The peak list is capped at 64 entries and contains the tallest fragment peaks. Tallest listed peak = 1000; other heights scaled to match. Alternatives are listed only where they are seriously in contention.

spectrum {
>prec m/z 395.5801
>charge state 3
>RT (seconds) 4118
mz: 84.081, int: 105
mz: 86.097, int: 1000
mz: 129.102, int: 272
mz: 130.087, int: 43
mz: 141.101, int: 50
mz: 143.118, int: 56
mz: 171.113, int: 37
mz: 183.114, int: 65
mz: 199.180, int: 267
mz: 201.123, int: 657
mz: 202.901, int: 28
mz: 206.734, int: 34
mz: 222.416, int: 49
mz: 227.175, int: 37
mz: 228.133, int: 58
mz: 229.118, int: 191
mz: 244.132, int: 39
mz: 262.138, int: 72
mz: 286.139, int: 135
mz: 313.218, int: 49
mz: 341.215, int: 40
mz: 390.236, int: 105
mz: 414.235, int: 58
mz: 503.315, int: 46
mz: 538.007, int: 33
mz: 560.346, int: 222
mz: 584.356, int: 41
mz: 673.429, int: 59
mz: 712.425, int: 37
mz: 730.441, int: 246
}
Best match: LIDLGLGLKDK - very high, 99%
PTMs: none | Formula: C54H97N13O16 | Calculated mass: 1183.7176 Da | Precursor error: +0.7 ppm | Explained intensity: 92% | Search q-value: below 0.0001 | Stretches of unproven order: D3-L4, D10-K11
Fragment matches: K-NH3 immonium = 84.081, L/I immonium = 86.097, y1-H2O = 129.102, y1-NH3 = 130.087, LG-CO internal = 143.118, LG internal = 171.113, a2 = 199.180, ID-CO internal = 201.123, b2 = 227.175, GLG internal = 228.133, ID internal = 229.118, y2-H2O = 244.132, y2 = 262.138, DLG internal = 286.139, LGLG internal = 341.215, y3 = 390.236, GLKD internal = 414.235, y4 = 503.315, y5 = 560.346, y6 = 673.429, y7-H2O = 712.425, y7 = 730.441

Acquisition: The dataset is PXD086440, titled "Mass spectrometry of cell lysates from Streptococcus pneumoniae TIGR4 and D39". The study covers Streptococcus pneumoniae TIGR4 and Streptococcus pneumoniae D39. Cell lysates of Streptococcus pneumoniae strains TIGR4, a TIGR4 prp deletion mutant and D39 were fractionated by size-exclusion chromatography to identify an unknown protease. Protein bands from SDS-PAGE of the collected fractions were excised and identified by LC-MS/MS. Experimental condition: strain: TIGR4; genotype: wild type; material: cell lysate; extract: size-exclusion fractions 4-5, >10 kDa, SDS-PAGE band. Digestion: trypsin. Instrument for these spectra: Q Exactive HF.